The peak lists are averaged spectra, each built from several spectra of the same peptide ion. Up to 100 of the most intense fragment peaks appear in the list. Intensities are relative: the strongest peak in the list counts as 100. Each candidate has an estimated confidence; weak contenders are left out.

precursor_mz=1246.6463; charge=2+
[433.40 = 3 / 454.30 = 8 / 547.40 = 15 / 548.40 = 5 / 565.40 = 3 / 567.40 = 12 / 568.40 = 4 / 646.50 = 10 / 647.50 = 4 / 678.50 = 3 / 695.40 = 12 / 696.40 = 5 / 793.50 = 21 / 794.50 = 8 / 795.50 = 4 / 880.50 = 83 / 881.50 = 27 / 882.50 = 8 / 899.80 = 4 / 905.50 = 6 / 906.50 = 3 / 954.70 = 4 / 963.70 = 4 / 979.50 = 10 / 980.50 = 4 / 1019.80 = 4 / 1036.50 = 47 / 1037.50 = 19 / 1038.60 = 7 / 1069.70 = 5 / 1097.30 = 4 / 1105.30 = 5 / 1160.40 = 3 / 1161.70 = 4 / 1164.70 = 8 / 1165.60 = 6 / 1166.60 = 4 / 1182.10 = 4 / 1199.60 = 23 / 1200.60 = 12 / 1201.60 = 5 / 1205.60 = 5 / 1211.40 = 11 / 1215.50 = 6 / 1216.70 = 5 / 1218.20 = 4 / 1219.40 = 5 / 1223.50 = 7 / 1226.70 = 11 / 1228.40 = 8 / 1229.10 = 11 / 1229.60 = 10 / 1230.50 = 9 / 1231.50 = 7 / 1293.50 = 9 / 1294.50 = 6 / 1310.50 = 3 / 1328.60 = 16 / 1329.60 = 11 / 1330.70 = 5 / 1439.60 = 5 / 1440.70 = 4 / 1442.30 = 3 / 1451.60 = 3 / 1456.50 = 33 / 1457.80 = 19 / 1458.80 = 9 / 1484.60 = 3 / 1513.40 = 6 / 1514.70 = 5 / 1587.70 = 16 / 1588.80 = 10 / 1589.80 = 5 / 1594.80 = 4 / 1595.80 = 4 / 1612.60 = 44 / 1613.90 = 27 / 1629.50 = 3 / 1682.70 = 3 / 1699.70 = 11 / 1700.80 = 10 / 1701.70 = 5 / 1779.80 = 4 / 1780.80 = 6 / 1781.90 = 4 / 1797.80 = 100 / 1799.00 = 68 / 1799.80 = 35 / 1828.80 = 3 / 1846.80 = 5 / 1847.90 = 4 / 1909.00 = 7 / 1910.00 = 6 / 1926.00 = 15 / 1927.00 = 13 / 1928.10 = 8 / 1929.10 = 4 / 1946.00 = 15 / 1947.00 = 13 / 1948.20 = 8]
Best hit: GIIAVLQPIMQEYGVSFVNEER
Match confidence: 0.99
Modified residues: none; Chemical formula: C112H178N28O34S; Calculated monoisotopic mass: 2491.2781 Da
Peak assignments: 547.40 y4, 646.50 y5, 793.50 y6, 880.50 y7, 979.50 y8, 1036.50 y9, 1199.60 y10, 1328.60 y11, 1456.50 y12, 1587.70 y13, 1797.80 y15, 1926.00 y16, 1069.70 y18++, 1161.70 y20++, 1218.20 y21++, 454.30 b5, 567.40 b6, 695.40 b7, 905.50 b9, 1164.70 b11, 1293.50 b12, 1612.60 b15, 1699.70 b16, 1846.80 b17, 1946.00 b18, 1310.50 y11-H2O, 1779.80 y15-H2O, 1780.80 y15-NH3, 1909.00 y16-NH3, 678.50 b7-NH3, 1594.80 b15-H2O, 1595.80 b15-NH3, 548.40 y4 iso1, 568.40 b6 iso1, 647.50 y5 iso1, 696.40 b7 iso1, 881.50 y7 iso1, 906.50 b9 iso1, 980.50 y8 iso1, 1037.50 y9 iso1, 1165.60 b11 iso1, 1200.60 y10 iso1, 1294.50 b12 iso1, 1329.60 y11 iso1, 1588.80 y13 iso1, 1781.90 y15-NH3 iso1, 1799.00 y15 iso1, 1847.90 b17 iso1, 1910.00 y16-NH3 iso1, 1927.00 y16 iso1, 1947.00 b18 iso1

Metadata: The sample was sourced from Rattus norvegicus. Fragmentation: CID. Expect fragment mass errors of up to 0.5 m/z.